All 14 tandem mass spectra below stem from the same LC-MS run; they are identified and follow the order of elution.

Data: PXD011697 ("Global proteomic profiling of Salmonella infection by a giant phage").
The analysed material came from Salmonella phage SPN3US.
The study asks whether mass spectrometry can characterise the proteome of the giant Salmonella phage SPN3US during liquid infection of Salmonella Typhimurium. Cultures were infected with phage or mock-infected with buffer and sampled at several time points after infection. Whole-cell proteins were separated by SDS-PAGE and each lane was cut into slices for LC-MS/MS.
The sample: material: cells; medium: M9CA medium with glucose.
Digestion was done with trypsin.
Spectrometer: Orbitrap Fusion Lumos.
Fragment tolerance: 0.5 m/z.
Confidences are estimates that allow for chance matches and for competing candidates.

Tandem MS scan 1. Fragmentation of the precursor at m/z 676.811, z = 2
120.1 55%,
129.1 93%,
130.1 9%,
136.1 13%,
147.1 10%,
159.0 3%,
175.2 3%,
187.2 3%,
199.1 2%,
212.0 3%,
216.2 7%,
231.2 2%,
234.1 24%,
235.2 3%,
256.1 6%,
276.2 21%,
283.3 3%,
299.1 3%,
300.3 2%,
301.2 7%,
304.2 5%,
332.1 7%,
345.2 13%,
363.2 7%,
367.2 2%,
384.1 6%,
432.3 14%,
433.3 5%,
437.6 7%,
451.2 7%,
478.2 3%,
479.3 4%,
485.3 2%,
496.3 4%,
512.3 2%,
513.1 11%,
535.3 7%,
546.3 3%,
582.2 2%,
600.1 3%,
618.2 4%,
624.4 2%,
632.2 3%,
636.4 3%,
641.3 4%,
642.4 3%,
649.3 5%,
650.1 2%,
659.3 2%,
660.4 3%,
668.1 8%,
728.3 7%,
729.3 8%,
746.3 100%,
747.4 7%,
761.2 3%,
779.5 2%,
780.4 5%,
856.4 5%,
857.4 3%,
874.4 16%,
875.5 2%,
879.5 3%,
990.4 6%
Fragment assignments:
120.1: immonium F
129.1: y_1-H2O
136.1: immonium Y
147.1: y_1
216.2: y_2-H2O
234.1: y_2
332.1: b_3
345.2: y_3-H2O
363.2: y_3
451.2: a_4
478.2: y_4
479.3: b_4
535.3: y_5
632.2: y_6-NH3
649.3: y_6
650.1: y_6 13C
728.3: y_7-H2O
729.3: y_7-NH3
746.3: y_7
747.4: y_7 13C
856.4: y_8-H2O
874.4: y_8
990.4: b_9
Possible sequences:
* [Gln->pyro-Glu]-QGYFKPNGDESK - 0.99
Bonds covered: 9 of 11
Order not shown by the fragments: Q1-Y3

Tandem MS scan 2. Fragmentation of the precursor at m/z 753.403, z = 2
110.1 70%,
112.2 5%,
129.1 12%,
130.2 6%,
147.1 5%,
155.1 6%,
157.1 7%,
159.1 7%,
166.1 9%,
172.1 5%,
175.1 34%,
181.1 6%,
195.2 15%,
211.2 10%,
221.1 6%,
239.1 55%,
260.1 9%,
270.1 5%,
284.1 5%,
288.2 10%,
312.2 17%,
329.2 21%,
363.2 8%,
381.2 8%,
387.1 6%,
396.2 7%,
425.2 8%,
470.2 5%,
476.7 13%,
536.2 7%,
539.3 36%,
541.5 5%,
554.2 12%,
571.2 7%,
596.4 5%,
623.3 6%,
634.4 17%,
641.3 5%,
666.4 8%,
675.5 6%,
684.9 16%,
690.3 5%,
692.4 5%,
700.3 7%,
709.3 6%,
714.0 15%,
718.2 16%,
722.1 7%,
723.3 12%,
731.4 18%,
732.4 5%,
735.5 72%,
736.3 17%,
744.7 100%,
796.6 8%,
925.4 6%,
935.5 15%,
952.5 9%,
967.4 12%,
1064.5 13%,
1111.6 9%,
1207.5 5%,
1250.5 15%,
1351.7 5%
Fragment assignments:
157.1: y_1-H2O
159.1: immonium W
175.1: y_1
211.2: a_2
221.1: b_2-H2O
239.1: b_2
312.2: y_3-NH3
329.2: y_3
425.2: b_3
476.7: y_9++
536.2: b_4-H2O
539.3: y_5
541.5: y_10++
554.2: b_4
623.3: b_5-H2O
634.4: y_11++
641.3: b_5
666.4: b_12++
684.9: y_12++
744.7: p-H2O++
935.5: y_9-NH3
952.5: y_9
967.4: b_8
1064.5: b_9
1351.7: y_12-NH3
Possible sequences:
* HTWESIGRPLPGR - 0.99
Bonds covered: 9 of 12
Order not shown by the fragments: I6-R8, P11-G12

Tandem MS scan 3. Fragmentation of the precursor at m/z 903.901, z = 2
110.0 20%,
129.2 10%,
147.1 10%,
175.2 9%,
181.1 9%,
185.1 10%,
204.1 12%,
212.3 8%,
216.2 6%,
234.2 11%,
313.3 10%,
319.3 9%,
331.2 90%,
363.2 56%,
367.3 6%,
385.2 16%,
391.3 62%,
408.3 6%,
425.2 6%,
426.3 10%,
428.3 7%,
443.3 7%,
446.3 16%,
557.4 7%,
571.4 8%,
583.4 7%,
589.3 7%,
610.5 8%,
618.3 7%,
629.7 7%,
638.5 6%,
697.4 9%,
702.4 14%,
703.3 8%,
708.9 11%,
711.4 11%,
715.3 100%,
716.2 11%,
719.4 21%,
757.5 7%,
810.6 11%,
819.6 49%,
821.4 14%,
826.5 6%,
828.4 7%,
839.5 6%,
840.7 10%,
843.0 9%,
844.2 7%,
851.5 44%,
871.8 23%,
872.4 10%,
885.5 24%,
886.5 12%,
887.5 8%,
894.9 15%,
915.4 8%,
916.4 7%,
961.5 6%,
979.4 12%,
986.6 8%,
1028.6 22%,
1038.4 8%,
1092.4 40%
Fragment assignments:
110.0: immonium H
129.2: y_1-H2O
147.1: y_1
216.2: y_2-H2O
234.2: y_2
313.3: y_3-H2O
331.2: y_3
363.2: a_4
391.3: b_4
428.3: y_4-H2O
446.3: y_4
697.4: y_7-H2O
708.9: y_14++
715.3: y_7
716.2: y_7 13C
821.4: b_8
828.4: y_8
839.5: y_17-H2O++
894.9: p-H2O++
961.5: b_10-H2O
979.4: b_10
986.6: y_10
1092.4: b_11
Possible sequences:
* [Gln->pyro-Glu]-QAAHPM[Oxidation]ADSAIPGDDPSK - 0.99
Bonds covered: 8 of 17
Order not shown by the fragments: Q1-H4, P5-D8, S9-A10, P12-D14

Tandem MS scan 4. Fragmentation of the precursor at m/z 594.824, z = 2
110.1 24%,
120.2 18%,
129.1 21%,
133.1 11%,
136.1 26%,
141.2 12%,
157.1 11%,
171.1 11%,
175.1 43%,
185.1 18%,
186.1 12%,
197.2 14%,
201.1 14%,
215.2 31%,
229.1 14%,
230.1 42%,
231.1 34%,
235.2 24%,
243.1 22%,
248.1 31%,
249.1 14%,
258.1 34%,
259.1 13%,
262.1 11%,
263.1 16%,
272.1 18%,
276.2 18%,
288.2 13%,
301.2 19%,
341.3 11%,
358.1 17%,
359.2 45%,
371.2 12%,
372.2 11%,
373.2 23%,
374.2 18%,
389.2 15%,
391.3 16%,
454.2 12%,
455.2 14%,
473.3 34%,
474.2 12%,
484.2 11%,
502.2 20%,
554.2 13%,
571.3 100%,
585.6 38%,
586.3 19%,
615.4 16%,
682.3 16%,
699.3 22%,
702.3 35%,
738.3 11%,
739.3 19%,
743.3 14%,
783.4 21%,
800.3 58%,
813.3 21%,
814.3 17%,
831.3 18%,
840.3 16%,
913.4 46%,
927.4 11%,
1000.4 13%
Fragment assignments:
157.1: y_1-H2O
175.1: y_1
248.1: a_2
258.1: b_2-H2O
276.2: b_2
341.3: y_3-H2O or y_6-H2O++
359.2: y_3
371.2: b_3-H2O
389.2: b_3
473.3: b_4-NH3
474.2: y_4
554.2: y_5-NH3
571.3: y_5
585.6: p-H2O++
682.3: y_6-NH3
699.3: y_6
783.4: y_7-NH3
800.3: y_7
813.3: b_7-NH3
913.4: y_8
Possible sequences:
* QFLTQPDIAR - 0.99
Bonds covered: 7 of 9
Order not shown by the fragments: Q1-F2, I8-A9

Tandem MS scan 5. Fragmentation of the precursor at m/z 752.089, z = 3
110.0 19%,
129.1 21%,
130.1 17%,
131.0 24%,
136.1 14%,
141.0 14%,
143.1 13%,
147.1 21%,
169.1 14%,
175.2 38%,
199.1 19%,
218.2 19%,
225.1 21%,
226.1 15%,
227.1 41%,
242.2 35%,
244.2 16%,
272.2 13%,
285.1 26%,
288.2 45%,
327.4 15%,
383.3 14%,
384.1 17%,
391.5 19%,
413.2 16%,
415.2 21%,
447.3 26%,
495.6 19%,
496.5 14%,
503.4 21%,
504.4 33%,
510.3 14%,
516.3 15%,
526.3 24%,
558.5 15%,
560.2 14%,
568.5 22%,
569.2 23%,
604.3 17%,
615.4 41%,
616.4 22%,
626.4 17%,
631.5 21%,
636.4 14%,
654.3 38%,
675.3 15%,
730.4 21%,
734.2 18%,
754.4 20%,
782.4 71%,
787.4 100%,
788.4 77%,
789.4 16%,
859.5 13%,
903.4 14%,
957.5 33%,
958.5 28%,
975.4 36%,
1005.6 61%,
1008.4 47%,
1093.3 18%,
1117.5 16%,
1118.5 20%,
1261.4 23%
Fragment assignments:
110.0: immonium H
129.1: a_1 or y_1-H2O
143.1: b_2++
147.1: y_1
218.2: y_2
285.1: b_2
413.2: b_3
503.4: y_10++
526.3: b_4
626.4: a_5
636.4: b_5-H2O
654.3: b_5
754.4: a_6
782.4: b_6
1005.6: y_10
1008.4: b_8
Possible sequences:
* RQQLQQPEIQPNAAHLALAK - 0.99
Bonds covered: 9 of 19
Order not shown by the fragments: R1-Q2, P7-E8, I9-Q10, P11-L18

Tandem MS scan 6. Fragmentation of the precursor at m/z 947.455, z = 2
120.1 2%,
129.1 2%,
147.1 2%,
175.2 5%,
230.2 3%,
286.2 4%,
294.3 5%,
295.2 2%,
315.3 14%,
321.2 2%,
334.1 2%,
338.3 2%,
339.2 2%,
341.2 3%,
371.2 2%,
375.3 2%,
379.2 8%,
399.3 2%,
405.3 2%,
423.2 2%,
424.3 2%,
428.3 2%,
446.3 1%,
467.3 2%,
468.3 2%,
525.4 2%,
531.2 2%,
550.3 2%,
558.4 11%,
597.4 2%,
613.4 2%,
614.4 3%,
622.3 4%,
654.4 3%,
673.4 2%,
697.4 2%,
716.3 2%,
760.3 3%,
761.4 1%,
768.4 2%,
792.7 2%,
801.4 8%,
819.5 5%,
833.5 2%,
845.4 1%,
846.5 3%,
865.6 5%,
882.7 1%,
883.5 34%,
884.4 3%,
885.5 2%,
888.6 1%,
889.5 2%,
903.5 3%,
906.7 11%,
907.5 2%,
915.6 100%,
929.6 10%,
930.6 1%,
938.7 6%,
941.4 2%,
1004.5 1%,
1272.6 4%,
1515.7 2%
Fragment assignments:
175.2: y_1
286.2: b_3
379.2: y_3
468.3: b_5-H2O
622.3: y_5
938.7: p-H2O++
941.4: b_9
1272.6: b_12
1515.7: b_14
Possible sequences:
* VEGISALRDESDKDGM[Oxidation]R - 0.90
Bonds covered: 5 of 16
Order not shown by the fragments: V1-G3, I4-D9, E10-D12, K13-D14, G15-M16

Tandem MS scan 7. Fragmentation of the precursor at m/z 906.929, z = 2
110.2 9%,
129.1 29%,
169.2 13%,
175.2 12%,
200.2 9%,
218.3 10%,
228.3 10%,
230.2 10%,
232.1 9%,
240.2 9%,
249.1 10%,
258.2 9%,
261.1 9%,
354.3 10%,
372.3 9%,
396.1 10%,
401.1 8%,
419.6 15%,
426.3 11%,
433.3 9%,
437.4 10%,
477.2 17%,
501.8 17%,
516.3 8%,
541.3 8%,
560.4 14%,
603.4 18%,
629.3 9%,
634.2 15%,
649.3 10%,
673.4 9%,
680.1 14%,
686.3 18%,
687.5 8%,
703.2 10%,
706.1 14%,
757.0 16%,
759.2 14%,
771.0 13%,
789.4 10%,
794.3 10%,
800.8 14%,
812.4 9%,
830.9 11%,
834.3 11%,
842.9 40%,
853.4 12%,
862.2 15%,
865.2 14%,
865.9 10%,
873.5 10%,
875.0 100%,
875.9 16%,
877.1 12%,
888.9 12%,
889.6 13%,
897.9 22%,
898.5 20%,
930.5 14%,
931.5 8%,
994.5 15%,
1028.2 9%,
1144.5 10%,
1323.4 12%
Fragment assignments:
175.2: y_1
230.2: b_2
232.1: y_2
433.3: y_4 or y_8++
603.4: y_6
706.1: b_6
842.9: y_15++
865.2: y_8
897.9: p-H2O++
930.5: b_8-H2O
931.5: b_8-H2O 13C
994.5: y_9
1323.4: y_12
Possible sequences:
* KTM[Oxidation]IDTIEDM[Oxidation]GINSGR - 0.99
Bonds covered: 9 of 15
Order not shown by the fragments: M3-I4, D5-T6, D9-M10, G11-S14

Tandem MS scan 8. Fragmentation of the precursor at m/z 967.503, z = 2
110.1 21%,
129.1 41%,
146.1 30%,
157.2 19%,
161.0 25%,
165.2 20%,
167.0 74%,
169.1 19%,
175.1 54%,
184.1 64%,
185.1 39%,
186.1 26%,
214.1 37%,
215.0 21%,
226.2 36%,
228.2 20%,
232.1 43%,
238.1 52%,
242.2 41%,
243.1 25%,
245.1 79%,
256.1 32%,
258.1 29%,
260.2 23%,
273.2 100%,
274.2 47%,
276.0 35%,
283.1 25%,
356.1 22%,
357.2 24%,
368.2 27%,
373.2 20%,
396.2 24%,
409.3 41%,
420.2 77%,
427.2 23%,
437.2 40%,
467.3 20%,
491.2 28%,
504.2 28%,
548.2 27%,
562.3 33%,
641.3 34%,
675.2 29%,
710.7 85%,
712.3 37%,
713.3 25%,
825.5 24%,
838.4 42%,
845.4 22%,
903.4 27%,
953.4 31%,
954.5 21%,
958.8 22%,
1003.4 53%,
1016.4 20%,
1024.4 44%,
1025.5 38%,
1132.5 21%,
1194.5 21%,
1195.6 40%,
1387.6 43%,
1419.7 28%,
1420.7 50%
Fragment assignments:
110.1: immonium H
157.2: y_1-H2O
175.1: y_1
232.1: a_2
242.2: b_2-H2O
260.2: b_2
357.2: b_3
427.2: b_4-NH3
641.3: y_5
710.7: y_13++
712.3: y_6
825.5: y_7
903.4: y_17++
953.4: y_8
954.5: y_8 13C
958.8: p-H2O++
1024.4: y_9
1194.5: y_11
1419.7: y_13
Possible sequences:
* QMPSAPQGLAQLASHIER - 0.99
Bonds covered: 11 of 17
Order not shown by the fragments: S4-A5, P6-Q7, G8-L9, S14-E17

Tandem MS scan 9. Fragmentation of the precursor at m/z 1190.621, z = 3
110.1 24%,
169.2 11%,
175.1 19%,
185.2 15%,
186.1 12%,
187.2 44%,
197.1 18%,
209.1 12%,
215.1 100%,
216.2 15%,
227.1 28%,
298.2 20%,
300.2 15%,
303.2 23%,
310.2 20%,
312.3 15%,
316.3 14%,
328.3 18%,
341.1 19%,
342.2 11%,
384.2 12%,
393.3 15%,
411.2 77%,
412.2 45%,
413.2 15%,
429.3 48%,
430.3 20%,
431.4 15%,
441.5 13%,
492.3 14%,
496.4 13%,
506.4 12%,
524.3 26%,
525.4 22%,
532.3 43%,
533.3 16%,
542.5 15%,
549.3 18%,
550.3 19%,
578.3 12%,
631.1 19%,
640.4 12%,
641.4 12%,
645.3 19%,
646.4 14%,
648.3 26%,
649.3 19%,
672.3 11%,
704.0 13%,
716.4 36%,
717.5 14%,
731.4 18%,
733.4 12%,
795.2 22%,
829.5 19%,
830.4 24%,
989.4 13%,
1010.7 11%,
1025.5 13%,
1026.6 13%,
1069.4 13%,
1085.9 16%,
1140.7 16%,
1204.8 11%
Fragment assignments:
110.1: immonium H
175.1: y_1
187.2: a_2
197.1: b_2-H2O
215.1: b_2
300.2: a_3
303.2: y_3
310.2: b_3-H2O
328.3: b_3
411.2: b_4-H2O
429.3: b_4
532.3: y_5
533.3: y_5 13C
542.5: b_5
645.3: y_6
716.4: y_7
829.5: y_8
1069.4: y_19++
Possible sequences:
* TLITLPENAHVM[Oxidation]PPLVIEDEHDM[Oxidation]LLAITQAGR - 0.90
Bonds covered: 11 of 31
Order not shown by the fragments: T1-L2, P6-P13, P14-L24, T28-Q29, A30-G31

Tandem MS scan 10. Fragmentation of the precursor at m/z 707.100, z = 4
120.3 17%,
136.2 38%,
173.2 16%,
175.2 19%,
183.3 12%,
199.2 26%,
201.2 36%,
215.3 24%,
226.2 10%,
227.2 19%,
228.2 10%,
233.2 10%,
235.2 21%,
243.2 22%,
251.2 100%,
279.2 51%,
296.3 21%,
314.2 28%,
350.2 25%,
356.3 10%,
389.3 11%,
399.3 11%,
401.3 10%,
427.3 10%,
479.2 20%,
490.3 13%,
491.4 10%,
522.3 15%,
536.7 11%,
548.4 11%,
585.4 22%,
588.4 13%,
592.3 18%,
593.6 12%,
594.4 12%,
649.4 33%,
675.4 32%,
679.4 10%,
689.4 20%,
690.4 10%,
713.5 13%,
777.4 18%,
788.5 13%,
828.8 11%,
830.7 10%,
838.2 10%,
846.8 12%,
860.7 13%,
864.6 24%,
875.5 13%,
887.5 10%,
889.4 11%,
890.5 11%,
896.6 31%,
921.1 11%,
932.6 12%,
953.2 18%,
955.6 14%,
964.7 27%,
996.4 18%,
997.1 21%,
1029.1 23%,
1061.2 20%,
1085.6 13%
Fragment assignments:
136.2: immonium Y
175.2: y_1
201.2: y_3++
251.2: a_2
279.2: b_2
350.2: b_3
389.3: y_6++
401.3: y_3
479.2: b_4
548.4: y_4
592.3: b_5
649.4: y_5
777.4: y_6
830.7: b_15++
890.5: y_7
896.6: y_15++
953.2: y_16++
1061.2: y_18++
Possible sequences:
* DYAELLESIADRPDAEM[Oxidation]LQTM[Oxidation]LLR - 0.99
Bonds covered: 14 of 23
Order not shown by the fragments: D1-Y2, E7-S8, A10-A15, E16-M17

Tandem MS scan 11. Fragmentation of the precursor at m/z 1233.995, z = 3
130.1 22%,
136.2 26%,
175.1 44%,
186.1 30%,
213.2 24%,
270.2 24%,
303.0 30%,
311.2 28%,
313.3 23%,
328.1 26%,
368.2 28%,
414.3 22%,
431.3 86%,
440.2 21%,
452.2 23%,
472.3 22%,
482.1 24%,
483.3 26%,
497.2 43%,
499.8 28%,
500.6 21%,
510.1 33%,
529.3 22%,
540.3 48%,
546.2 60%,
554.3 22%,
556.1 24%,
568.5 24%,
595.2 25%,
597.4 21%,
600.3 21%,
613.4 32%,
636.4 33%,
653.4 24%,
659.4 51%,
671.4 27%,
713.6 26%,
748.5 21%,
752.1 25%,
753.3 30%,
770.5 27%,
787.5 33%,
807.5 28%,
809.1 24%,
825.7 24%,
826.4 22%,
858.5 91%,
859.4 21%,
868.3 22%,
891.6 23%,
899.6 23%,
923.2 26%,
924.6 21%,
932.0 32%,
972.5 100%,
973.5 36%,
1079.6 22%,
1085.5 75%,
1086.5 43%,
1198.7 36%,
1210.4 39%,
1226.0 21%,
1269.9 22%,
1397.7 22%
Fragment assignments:
175.1: y_1
303.0: y_2
414.3: y_3-NH3
431.3: y_3
497.2: b_5-NH3
529.3: y_4-NH3
546.2: y_4
595.2: b_6-H2O
613.4: b_6
653.4: b_7-NH3
659.4: y_5
787.5: y_6
858.5: y_7
859.4: y_7 13C
923.2: b_18-H2O++
932.0: b_18++
972.5: y_8
973.5: y_8 13C
1085.5: y_9
1086.5: y_9 13C
1198.7: y_10
1210.4: b_12
1269.9: y_11
1397.7: y_12
Possible sequences:
* LDGNNVGEAALRPSQQVLLQAQQALLNAQIDQQR - 0.90
Bonds covered: 15 of 33
Order not shown by the fragments: L1-V6, G7-R12, P13-L18, L19-Q22

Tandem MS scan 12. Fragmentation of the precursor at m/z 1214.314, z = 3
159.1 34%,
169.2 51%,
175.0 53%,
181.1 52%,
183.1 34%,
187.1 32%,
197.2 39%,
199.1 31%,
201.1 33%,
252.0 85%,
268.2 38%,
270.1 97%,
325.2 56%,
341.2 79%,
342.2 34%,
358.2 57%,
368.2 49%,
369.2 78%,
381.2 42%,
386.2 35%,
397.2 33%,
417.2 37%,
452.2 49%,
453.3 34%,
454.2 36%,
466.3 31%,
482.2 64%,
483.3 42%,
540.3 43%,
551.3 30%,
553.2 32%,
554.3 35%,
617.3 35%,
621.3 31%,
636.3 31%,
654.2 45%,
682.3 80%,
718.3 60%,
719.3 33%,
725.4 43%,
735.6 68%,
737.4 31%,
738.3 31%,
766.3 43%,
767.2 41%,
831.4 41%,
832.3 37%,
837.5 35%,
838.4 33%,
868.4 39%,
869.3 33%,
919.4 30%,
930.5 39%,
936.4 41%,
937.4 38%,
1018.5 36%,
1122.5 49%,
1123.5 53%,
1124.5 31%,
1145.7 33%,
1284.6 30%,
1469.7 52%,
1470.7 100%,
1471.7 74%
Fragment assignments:
159.1: immonium W
175.0: y_1
386.2: b_4
417.2: y_3
617.3: y_5
718.3: y_6
719.3: y_6 13C
766.3: b_8
831.4: y_7
837.5: b_9
919.4: y_17++
930.5: y_8
1122.5: b_11
1145.7: y_10
1469.7: y_13
Possible sequences:
* QAGEPLGIAVWPVGLDAEPTAVPVQQSVITAEIER - 0.90
Bonds covered: 13 of 34
Order not shown by the fragments: Q1-E4, P5-I8, V10-W11, P12-E18, P19-V22, P23-Q25, Q26-S27, A31-E32, I33-E34

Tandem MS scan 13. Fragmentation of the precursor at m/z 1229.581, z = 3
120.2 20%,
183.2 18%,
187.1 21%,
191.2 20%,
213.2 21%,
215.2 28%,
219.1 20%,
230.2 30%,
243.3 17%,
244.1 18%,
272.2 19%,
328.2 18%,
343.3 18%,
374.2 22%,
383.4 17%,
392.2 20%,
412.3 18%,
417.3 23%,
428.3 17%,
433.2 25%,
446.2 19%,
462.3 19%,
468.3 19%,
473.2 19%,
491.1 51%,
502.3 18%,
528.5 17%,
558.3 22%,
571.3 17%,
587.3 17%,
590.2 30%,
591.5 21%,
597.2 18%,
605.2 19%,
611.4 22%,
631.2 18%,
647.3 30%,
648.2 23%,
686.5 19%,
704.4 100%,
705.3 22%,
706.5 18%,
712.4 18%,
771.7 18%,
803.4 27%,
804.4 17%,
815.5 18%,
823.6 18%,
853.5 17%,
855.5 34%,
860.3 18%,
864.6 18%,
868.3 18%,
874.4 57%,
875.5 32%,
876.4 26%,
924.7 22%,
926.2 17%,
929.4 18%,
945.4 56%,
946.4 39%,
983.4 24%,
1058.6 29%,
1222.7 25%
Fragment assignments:
187.1: a_2
215.2: b_2
374.2: y_3
473.2: b_4-H2O or y_10++
491.1: b_4
590.2: b_5 or y_5
611.4: y_12++ or b_11++
647.3: y_6
704.4: y_7
705.3: y_7 13C
803.4: y_8
804.4: y_8 13C
874.4: y_9
875.5: y_9 13C
945.4: y_10
946.4: y_10 13C
983.4: b_18++
1058.6: y_11
Possible sequences:
* VDEM[Oxidation]VTEEANSNTEEGLTQLATSYIAAVGGTDNLK - 0.90
Bonds covered: 10 of 34
Order not shown by the fragments: V1-D2, E3-M4, V5-T18, Q19-Y24, G30-D32, N33-K35

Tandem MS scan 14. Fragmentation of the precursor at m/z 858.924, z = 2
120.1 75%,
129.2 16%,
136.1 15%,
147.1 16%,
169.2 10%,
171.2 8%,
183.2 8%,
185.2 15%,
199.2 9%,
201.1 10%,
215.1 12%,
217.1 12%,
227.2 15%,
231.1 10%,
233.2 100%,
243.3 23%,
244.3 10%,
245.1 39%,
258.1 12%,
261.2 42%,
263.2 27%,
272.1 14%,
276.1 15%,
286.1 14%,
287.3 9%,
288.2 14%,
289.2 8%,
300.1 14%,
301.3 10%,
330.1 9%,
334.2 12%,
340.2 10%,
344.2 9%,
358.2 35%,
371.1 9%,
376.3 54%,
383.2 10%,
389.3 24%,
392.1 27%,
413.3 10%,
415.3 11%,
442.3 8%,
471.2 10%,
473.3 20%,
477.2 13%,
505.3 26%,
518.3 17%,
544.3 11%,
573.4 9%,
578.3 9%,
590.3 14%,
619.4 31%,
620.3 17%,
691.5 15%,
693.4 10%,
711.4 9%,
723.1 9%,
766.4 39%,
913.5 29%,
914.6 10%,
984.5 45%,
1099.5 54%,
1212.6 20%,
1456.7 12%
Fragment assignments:
120.1: immonium F
129.2: y_1-H2O
147.1: y_1
233.2: a_2
258.1: y_2-H2O
261.2: b_2
276.1: y_2
358.2: b_3-H2O
376.3: b_3
389.3: y_3
477.2: a_4
505.3: b_4
518.3: y_4
590.3: a_5
619.4: y_5
620.3: y_5 13C
766.4: y_6
913.5: y_7
914.6: y_7 13C
984.5: y_8
1099.5: y_9
1212.6: y_10
1456.7: y_12
Possible sequences:
* LFDELDAFFTELEK - 0.99
Bonds covered: 12 of 13
Order not shown by the fragments: L1-F2